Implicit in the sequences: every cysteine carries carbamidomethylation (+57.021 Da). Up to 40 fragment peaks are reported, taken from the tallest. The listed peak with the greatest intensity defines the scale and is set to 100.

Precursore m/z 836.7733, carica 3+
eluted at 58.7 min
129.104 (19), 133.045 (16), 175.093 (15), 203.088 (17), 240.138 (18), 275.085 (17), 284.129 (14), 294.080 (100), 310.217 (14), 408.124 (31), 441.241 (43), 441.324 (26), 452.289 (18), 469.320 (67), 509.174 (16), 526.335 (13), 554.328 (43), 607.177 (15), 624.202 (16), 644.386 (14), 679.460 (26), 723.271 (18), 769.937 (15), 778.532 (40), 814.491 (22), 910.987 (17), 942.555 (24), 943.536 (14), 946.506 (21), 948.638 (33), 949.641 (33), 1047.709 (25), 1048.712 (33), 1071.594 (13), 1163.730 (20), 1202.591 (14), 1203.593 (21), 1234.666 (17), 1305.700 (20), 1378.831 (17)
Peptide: AMATELAGEDTKSFLEGIEIVQR - possible, 60%; else anything else - possible, 40%
Identified fragments: y7 at 814.491 | y17++ at 946.506 | b2 at 203.088 | y16++ at 910.987 | a2 at 175.093 | y5 at 644.386 | y8 at 943.536

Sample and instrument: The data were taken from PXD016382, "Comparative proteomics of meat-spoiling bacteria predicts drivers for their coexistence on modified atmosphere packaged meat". Enzyme used for proteolysis: trypsin. Instrument: Q Exactive HF-X; fragmentation: HCD.